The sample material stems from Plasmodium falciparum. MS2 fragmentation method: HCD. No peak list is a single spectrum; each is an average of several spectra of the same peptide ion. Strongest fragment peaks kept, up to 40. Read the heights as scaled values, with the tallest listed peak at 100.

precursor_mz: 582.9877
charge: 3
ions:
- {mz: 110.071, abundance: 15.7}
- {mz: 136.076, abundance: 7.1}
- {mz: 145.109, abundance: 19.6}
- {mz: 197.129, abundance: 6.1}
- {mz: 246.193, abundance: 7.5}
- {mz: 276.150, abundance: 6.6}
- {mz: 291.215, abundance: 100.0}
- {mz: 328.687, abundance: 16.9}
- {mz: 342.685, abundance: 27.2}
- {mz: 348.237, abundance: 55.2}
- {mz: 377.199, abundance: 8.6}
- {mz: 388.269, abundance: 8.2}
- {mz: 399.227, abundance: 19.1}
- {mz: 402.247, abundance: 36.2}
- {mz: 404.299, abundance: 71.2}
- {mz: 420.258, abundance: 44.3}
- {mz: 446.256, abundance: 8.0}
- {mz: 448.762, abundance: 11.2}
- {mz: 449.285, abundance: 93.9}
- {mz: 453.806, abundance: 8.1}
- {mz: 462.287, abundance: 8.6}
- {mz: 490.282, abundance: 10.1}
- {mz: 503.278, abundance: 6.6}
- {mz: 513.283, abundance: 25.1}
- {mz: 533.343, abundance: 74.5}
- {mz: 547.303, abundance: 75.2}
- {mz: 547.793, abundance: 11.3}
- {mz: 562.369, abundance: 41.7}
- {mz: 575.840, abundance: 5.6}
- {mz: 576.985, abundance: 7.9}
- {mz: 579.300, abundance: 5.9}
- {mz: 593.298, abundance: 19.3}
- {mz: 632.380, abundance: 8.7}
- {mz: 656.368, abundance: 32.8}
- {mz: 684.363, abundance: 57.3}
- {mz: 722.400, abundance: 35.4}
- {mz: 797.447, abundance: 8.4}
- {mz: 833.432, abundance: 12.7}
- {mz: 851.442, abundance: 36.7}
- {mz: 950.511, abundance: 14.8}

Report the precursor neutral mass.
That works out to 1745.941 Da: (m/z − 1.00728) × 3.

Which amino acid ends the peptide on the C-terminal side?
The residue is lysine (K).

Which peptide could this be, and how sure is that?
[iTRAQ4plex]-MTIGHLVEC[Carbamidomethyl]LTGK[iTRAQ4plex]
ID confidence: secure

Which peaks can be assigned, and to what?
{"imm(H)": 110.071, "whole tag": 145.109, "b(1)": 276.150, "y(1)": 291.215, "b(5)++": 342.685, "y(2)": 348.237, "b(2)": 377.199, "b(6)++": 399.227, "b(7)++": 448.762, "y(3)": 449.285, "a(3)": 462.287, "b(3)": 490.282, "b(8)++": 513.283, "b(4)": 547.303, "y(4)": 562.369, "prec-H2O+++": 576.985, "b(9)++": 593.298, "a(5)": 656.368, "b(5)": 684.363, "y(5)": 722.400, "b(6)": 797.447, "y(6)-H2O": 833.432, "y(6)": 851.442, "y(7)": 950.511}

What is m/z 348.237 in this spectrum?
The identity of the m/z 348.237 peak is y(2): the last 2 residues (GK), charge 1+.

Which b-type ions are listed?
b1, b2, b3, b4, b5, b6, b7, b8 and b9.

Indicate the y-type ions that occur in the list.
y1, y2, y3, y4, y5, y6 and y7.